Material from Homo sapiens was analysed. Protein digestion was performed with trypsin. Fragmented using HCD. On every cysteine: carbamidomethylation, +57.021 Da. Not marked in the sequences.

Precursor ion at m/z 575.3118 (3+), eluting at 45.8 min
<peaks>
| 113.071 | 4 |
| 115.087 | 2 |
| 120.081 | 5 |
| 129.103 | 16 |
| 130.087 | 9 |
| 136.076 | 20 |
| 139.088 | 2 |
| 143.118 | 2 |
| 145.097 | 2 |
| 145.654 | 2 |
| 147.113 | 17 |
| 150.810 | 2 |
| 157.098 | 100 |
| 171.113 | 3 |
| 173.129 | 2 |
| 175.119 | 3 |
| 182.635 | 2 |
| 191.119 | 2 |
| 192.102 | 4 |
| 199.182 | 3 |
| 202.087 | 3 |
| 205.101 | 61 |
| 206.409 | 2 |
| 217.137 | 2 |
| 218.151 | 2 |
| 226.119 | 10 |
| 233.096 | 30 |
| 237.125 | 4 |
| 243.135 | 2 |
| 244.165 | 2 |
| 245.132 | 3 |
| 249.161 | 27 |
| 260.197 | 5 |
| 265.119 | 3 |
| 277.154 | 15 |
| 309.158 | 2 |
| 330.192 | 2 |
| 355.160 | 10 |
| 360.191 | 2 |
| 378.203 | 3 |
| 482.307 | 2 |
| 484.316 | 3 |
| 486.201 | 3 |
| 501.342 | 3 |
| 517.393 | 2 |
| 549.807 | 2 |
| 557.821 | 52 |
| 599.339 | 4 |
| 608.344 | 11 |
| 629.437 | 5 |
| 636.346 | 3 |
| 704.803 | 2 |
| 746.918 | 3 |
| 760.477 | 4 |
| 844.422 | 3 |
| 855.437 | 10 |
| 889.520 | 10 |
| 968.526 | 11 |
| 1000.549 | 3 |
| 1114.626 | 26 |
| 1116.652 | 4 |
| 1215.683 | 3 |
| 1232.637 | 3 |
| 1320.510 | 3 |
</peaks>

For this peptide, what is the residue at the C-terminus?
Lysine, symbol K.

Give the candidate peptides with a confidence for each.
TMLYTPQEMKQIIK
Estimated confidence: almost certain, 99%
Lower-ranked matches: none found

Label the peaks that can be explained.
129.103 is y1-H2O | 130.087 is y1-NH3 | 136.076 is Imm-Y | 147.113 is y1 | 205.101 is a2 | 217.137 is int(ML-CO) | 226.119 is int(PQ) | 233.096 is b2 | 237.125 is int(YT-CO) | 245.132 is int(ML) | 249.161 is int(LY-CO) | 260.197 is y2 | 265.119 is int(YT) | 277.154 is int(LY) | 355.160 is int(PQE) | 360.191 is int(LYT-H2O) | 378.203 is int(LYT) | 484.316 is y4-NH3 | 486.201 is int(PQEM) | 501.342 is y4 | 557.821 is y9++ | 599.339 is y10-H2O++ | 608.344 is y10++ | 629.437 is y5 | 760.477 is y6 | 889.520 is y7 | 1000.549 is y8-NH3 | 1114.626 is y9 | 1215.683 is y10

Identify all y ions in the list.
y1, y2, y4, y5, y6, y7, y9 and y10.

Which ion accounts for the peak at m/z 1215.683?
m/z 1215.683 is assigned as y10, that is, the last 10 residues (TPQEMKQIIK), charge 1+.

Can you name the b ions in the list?
b2.

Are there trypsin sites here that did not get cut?
1 skipped, after K10.